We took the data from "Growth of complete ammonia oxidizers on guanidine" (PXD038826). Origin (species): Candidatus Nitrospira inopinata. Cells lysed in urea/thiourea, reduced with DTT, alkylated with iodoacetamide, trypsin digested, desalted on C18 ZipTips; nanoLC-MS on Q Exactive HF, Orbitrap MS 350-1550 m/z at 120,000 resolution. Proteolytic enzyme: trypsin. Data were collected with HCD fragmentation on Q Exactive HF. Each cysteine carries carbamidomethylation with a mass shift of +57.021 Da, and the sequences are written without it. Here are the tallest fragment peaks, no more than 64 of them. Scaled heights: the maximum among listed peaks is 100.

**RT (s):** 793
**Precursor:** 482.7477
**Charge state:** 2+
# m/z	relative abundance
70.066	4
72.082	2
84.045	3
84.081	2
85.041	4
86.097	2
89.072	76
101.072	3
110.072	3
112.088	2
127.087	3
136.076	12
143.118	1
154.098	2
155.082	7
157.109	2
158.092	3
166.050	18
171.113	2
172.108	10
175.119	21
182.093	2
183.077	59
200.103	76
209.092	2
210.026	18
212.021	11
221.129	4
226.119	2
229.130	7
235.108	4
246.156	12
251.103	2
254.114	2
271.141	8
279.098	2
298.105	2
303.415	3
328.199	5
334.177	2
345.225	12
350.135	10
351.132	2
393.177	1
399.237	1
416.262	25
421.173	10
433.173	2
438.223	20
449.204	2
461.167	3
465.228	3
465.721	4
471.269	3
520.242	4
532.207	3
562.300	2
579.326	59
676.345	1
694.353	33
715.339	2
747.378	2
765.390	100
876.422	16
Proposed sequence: AQADYAVAR (0.99)
PTMs: none | Formula: C41H65N13O14 | Calculated monoisotopic mass: 963.4774 Da | Intensity explained: 74% | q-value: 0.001 | Source protein: Putative Outer membrane efflux protein (NITINOP_0492, A0A0S4KM01) | Species: Candidatus Nitrospira | Precursor neutral mass: 963.481 Da | Residues the ladder does not order: A1-Q2
Identified fragments: 72.082 immonium V | 84.045 immonium Q-NH3 | 101.072 immonium Q | 112.088 immonium R-NH3 | 136.076 immonium Y | 143.118 internal-AV-CO | 157.109 y1-H2O | 158.092 y1-NH3 | 171.113 internal-AV | 172.108 a2 | 175.119 y1 | 182.093 b2-H2O | 183.077 b2-NH3 | 200.103 b2 | 229.130 y2-NH3 | 235.108 internal-YA | 246.156 y2 | 251.103 internal-DY-CO | 254.114 b3-NH3 | 271.141 b3 | 279.098 internal-DY | 328.199 y3-NH3 | 334.177 internal-YAV | 345.225 y3 | 350.135 internal-ADY | 399.237 y4-NH3 | 416.262 y4 | 421.173 internal-ADYA | 438.223 y8-H2O++ | 449.204 internal-DYAV | 532.207 b5-NH3 | 562.300 y5-NH3 | 579.326 y5 | 676.345 y6-H2O | 694.353 y6 | 747.378 y7-H2O | 765.390 y7 | 876.422 y8-NH3